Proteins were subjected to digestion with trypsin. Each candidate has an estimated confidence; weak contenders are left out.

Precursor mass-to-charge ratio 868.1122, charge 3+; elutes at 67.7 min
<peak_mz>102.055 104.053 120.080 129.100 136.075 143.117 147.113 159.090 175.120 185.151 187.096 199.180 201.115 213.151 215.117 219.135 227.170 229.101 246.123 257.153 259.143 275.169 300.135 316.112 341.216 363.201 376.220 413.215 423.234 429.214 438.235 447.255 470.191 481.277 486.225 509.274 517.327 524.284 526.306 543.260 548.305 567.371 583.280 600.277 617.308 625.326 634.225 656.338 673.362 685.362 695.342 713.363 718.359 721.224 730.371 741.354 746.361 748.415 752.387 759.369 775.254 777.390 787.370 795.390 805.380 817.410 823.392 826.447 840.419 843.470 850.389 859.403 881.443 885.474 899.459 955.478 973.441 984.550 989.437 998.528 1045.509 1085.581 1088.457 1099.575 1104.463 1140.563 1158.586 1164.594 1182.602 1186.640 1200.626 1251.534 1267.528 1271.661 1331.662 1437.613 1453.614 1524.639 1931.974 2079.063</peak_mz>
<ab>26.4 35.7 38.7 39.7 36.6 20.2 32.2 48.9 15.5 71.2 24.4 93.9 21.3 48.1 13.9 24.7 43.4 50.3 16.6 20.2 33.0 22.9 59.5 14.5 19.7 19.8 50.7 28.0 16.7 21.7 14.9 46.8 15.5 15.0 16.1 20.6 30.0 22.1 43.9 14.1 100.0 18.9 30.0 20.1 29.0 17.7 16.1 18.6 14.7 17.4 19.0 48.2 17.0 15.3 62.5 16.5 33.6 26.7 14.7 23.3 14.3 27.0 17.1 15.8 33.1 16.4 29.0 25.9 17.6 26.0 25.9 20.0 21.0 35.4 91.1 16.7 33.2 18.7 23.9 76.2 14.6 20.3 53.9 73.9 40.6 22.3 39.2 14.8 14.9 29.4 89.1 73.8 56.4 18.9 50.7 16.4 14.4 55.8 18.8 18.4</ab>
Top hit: [Delta:H(2)C(2)]-VVNNAFGIEEGLM[Oxidation]STIHSITATQK
Probability correct: 75%
Labelled peaks:
548.305 → y5
376.220 → y3
447.255 → y4
120.080 → F immonium
104.053 → M immonium
885.474 → y8
147.113 → y1
1186.640 → y11
748.415 → y7
102.055 → E immonium
275.169 → y2
524.284 → b5
881.443 → y16^2+
1931.974 → y18
2079.063 → y19
1164.594 → b22^2+
752.387 → y14^2+